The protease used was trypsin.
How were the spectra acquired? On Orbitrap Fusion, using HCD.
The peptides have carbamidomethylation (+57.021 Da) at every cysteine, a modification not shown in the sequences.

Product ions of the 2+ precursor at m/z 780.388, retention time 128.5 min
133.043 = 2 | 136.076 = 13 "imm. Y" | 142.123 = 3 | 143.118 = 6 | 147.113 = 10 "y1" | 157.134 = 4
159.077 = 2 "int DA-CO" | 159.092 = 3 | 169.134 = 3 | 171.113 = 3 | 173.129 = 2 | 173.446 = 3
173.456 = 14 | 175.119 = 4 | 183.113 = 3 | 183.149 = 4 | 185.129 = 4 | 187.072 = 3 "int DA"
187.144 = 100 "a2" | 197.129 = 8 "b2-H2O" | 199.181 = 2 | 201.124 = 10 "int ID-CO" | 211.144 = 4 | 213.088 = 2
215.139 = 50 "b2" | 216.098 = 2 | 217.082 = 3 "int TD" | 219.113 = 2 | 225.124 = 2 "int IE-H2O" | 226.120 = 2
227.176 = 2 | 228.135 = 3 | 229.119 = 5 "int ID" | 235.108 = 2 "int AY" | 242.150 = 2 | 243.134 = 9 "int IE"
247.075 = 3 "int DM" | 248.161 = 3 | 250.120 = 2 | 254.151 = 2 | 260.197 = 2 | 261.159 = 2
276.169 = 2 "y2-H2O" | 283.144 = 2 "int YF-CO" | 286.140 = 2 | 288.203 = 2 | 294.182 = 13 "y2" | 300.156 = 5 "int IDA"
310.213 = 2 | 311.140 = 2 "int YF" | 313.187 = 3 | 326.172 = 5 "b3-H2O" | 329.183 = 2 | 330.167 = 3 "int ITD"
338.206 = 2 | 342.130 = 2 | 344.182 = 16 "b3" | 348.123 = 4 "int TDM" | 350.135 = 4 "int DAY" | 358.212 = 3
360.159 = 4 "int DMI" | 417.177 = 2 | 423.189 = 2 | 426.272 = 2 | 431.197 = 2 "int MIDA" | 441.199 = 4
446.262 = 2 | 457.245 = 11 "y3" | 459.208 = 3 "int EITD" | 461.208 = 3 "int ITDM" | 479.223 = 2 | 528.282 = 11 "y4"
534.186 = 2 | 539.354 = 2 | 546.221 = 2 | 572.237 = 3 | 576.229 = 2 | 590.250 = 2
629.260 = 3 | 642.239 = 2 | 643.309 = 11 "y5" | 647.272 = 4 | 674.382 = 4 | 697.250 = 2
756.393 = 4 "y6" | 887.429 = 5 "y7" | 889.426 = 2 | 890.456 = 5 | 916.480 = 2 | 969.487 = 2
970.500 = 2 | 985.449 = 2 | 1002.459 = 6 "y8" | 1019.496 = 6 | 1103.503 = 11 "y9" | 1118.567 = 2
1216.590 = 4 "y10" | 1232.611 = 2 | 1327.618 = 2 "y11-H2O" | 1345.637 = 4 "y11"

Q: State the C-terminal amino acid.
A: K, lysine.

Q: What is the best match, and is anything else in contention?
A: TIEITDMIDAYFK
Confidence: 99%

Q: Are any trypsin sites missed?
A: No missed cleavages.

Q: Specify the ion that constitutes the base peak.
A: Assignment for m/z 187.144: a2, i.e. the first 2 residues (TI), charge 1+, minus CO.

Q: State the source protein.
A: NH(3)-dependent NAD(+) synthetase (nadE, Q8REA7), residues 88 to 100.